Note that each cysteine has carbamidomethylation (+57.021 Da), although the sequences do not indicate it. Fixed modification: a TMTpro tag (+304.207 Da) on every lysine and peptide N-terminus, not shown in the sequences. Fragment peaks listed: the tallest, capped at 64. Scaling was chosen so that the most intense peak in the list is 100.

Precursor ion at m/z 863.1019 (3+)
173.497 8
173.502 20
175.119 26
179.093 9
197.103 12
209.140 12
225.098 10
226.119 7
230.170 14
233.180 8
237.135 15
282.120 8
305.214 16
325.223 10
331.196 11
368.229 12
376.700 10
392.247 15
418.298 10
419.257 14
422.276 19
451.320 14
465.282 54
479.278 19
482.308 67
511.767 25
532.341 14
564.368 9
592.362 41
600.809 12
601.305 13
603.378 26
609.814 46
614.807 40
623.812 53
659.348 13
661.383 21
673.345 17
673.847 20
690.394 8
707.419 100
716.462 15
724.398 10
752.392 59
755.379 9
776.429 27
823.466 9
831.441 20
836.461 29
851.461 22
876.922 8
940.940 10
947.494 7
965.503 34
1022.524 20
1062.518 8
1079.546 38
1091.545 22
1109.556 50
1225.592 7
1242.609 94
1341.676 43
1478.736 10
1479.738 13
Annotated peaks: 175.119 [y1], 197.103 [int. SH-CO], 209.140 [int. HV-CO], 225.098 [int. SH], 226.119 [int. PQ], 237.135 [int. HV], 282.120 [int. GSH], 305.214 [intact tag], 368.229 [y3-NH3], 392.247 [b1], 465.282 [y4-NH3], 479.278 [b2], 482.308 [y4], 564.368 [a3], 592.362 [b3], 614.807 [b9-H2O(2+)], 623.812 [b9(2+)], 673.345 [b10(2+)], 673.847 [b10(2+) 13C], 690.394 [y6-NH3], 707.419 [y6], 724.398 [a4], 752.392 [b4], 823.466 [a5], 836.461 [y7], 851.461 [b5], 940.940 [b14(2+)], 947.494 [b6-H2O], 965.503 [b6], 1022.524 [b7], 1062.518 [y9-NH3], 1079.546 [y9], 1091.545 [b8-H2O], 1109.556 [b8], 1225.592 [y10-NH3], 1242.609 [y10], 1341.676 [y11], 1478.736 [y12], 1479.738 [y12 13C]
Interpretation: SSLCVNGSHVYNEEPQPPLR
Confidence: very high
Other candidates: -
Mods: only the fixed ones
Monoisotopic mass: 2586.2821 Da
Precursor mass error: +0.7 ppm
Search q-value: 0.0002
Protein match: Rab11 family-interacting protein 5 (Rab11fip5, A0A0G2K1W1)
Organism: Rattus norvegicus
Observed mass: 2586.284 Da
Order not fixed by the main ion series: N12-E13, P15-Q16, P17-L19

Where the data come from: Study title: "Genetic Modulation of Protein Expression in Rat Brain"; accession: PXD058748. Derived from Rattus norvegicus. Sample conditions: material: whole brain. Proteolysis: trypsin. Measured on Orbitrap Fusion (HCD).